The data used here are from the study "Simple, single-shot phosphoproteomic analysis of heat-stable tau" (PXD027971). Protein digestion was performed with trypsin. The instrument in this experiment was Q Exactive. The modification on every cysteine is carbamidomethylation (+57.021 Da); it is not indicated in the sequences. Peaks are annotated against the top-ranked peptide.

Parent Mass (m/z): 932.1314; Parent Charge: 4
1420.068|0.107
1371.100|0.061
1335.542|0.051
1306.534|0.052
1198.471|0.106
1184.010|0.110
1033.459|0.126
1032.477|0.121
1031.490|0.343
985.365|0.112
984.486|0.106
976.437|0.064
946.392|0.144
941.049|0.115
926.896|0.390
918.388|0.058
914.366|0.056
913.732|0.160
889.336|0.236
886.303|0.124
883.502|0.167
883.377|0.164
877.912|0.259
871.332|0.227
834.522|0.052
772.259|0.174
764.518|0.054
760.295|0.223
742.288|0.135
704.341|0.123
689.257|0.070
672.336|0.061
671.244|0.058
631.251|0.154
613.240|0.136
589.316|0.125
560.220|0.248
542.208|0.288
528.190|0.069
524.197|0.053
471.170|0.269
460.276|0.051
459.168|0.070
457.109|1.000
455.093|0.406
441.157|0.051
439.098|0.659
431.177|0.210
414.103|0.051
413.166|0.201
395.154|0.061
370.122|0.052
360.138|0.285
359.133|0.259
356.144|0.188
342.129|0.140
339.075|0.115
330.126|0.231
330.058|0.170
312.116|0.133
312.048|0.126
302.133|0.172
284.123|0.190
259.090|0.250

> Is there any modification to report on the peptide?
Yes, namely phosphorylation on S25.

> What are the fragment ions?
y4 460.276, y5 +E 589.316, y6 +D 704.341, y9 +PTE 1031.490, y10 +S[Phospho] 1198.471, y11 +H 1335.542, y16 2+ 883.377, y17 2+ +S 926.896, y18 2+ +V 976.437, y19 2+ +N 1033.459, y22 2+ +GED 1184.010, y26 3+ 946.392, y33 4+ 914.366, b3 +AET 302.133, b4 +E 431.177, b5 +E 560.220, b6 +A 631.251, b7 +E 760.295, b8 +E 889.336, y17-H3PO4 2+ 877.912, y17-NH3 2+ 918.388, y19-H3PO4 2+ 984.486, b3-H2O 284.123, b4-H2O 413.166, b5-H2O 542.208, b6-H2O 613.240, b7-H2O 742.288, b8-H2O 871.332, EE internal 259.090, EEA-H2O internal 312.116, EEA internal 330.126, ETE-H2O internal 342.129, EEP internal 356.144, ETE internal 360.138, EEAE internal 459.168, PEED internal 471.170, PEEDG internal 528.190

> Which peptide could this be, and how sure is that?
AETEEAEEPEEDGEDNVSGSASKHS[Phospho]PTEDEEIAK
Match probability: 0.98